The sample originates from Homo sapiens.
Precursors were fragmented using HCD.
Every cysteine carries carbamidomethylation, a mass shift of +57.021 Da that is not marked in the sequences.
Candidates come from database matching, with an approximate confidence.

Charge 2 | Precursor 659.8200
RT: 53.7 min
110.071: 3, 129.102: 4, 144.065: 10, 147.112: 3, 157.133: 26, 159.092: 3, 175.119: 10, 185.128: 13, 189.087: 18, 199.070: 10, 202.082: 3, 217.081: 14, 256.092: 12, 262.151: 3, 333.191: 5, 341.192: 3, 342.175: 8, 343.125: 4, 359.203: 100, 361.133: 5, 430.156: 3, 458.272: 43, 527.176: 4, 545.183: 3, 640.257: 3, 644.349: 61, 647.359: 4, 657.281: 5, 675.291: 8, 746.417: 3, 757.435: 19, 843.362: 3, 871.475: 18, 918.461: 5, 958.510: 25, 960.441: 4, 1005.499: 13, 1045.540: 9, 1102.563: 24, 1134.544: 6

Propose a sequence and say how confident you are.
DTGSSNLWVPSR
P(correct): 99%
Other contenders: none

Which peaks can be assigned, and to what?
m/z 175.119: y1
m/z 262.151: y2
m/z 359.203: y3
m/z 458.272: y4
m/z 644.349: y5
m/z 757.435: y6
m/z 871.475: y7
m/z 958.510: y8
m/z 1045.540: y9
m/z 1102.563: y10
m/z 217.081: b2
m/z 361.133: b4
m/z 675.291: b7
m/z 960.441: b9
m/z 341.192: y3-H2O
m/z 342.175: y3-NH3
m/z 199.070: b2-H2O
m/z 256.092: b3-H2O
m/z 343.125: b4-H2O
m/z 430.156: b5-H2O
m/z 545.183: b6-NH3
m/z 657.281: b7-H2O
m/z 843.362: b8-H2O
m/z 189.087: a2
m/z 202.082: int SN
m/z 159.092: imm. W

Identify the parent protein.
Napsin-A (NAPSA, O96009), residues 96 to 107.